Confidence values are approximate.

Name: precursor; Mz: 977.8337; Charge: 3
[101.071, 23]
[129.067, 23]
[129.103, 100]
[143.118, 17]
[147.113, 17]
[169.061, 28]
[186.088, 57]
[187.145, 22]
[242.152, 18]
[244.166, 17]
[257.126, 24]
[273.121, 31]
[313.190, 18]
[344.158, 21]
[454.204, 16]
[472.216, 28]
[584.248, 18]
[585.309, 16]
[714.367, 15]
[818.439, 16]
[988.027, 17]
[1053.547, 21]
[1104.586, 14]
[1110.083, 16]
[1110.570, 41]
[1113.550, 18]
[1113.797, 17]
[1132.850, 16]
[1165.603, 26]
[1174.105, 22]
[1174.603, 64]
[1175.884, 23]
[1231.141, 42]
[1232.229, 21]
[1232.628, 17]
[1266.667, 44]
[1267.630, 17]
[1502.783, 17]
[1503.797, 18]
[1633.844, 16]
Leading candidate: GASGQAIQNMNIIMGFDEKEGLGVGGLKP (high, 90%)
Formula: C126H207N35O41S2
Calculated mass: 2930.4630 Da
Error: +5.5 ppm
Bond coverage: 8 of 28
Source protein: N-acetyl-gamma-glutamyl-phosphate reductase (argC, Q6M102)
Protein's organism: Methanococcus maripaludis
Measured neutral mass: 2930.479 Da
Stretches of unproven order: G1-A2, S3-G4, Q5-A6, N9-I13, G15-L27, K28-P29
Marked peaks: a2 = 101.071, b2 = 129.067, y2 = 244.166, internal GQA = 257.126, b4 = 273.121, internal QAI = 313.190, internal ASGQ = 344.158, b6-H2O = 454.204, b6 = 472.216, b7 = 585.309, y14-H2O++ = 714.367, y21++ = 1110.083, y22-NH3++ = 1165.603, y22++ = 1174.105, y15 = 1502.783, y15 isotope = 1503.797, y16 = 1633.844

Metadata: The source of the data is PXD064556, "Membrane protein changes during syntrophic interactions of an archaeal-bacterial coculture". The study covers Nitratidesulfovibrio vulgaris str. Hildenborough and Methanococcus maripaludis S2. Stationary-phase cells pelleted, washed, sonicated in Tris; 100 µg protein reduced, alkylated and trypsin-digested by protein aggregation capture; peptides analysed by EASY nanoLC1000 with Orbitrap Exploris 480 MS/MS, label-free. Sample details: material: whole cells; medium: CCMA medium, anaerobic, 37 °C; time: stationary phase. Proteins were cut into peptides with trypsin. Mass spectrometer: Orbitrap Exploris 480. Fragmentation method: HCD.